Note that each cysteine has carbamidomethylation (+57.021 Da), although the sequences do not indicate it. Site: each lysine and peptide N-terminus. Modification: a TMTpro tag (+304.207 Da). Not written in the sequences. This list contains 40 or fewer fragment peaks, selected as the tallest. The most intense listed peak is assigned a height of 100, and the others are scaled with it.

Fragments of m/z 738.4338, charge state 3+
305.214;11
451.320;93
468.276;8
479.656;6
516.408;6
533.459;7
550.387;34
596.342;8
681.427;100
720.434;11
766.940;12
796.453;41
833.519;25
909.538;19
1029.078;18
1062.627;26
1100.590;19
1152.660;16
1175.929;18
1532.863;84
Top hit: YLRIPDEIIDMVK
Confidence in the match: 0.99
Molecular formula: C89[13C]14H171N19[15N]4O27S
Calculated mass: 2212.2787 Da
Error: +0.4 ppm
Matched intensity: 84%
Cleavages seen: 8 of 12
Species: Homo sapiens
Neutral mass: 2212.280 Da
Residues whose order the peaks leave open: L2-D6
Peak annotations:
305.214;11 (intact tag)
451.320;93 (y1)
468.276;8 (b1)
479.656;6 (?)
516.408;6 (?)
533.459;7 (?)
550.387;34 (y2)
596.342;8 (b7 2+)
681.427;100 (y3)
720.434;11 (b3-NH3)
766.940;12 (b10 2+)
796.453;41 (y4)
833.519;25 (b4-NH3)
909.538;19 (y5)
1029.078;18 (?)
1062.627;26 (b6)
1100.590;19 (?)
1152.660;16 (?)
1175.929;18 (?)
1532.863;84 (b10)

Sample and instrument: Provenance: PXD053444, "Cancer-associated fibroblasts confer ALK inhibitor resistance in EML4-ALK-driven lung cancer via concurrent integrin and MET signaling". Derived from Homo sapiens. The study asks how cancer-associated fibroblasts make EML4-ALK-driven non-small cell lung cancer cells resistant to ALK kinase inhibitors. Cell-type-specific labelling with amino acid precursors (CTAP) was combined with TMTpro 16-plex expression proteomics to compare cancer cells in monoculture and in coculture with fibroblasts, treated with vehicle (DMSO) or an ALK inhibitor, with 4 replicates each. All runs here are high-pH fractions of one multiplexed pool. enzyme=trypsin. Spectra were acquired on Q Exactive.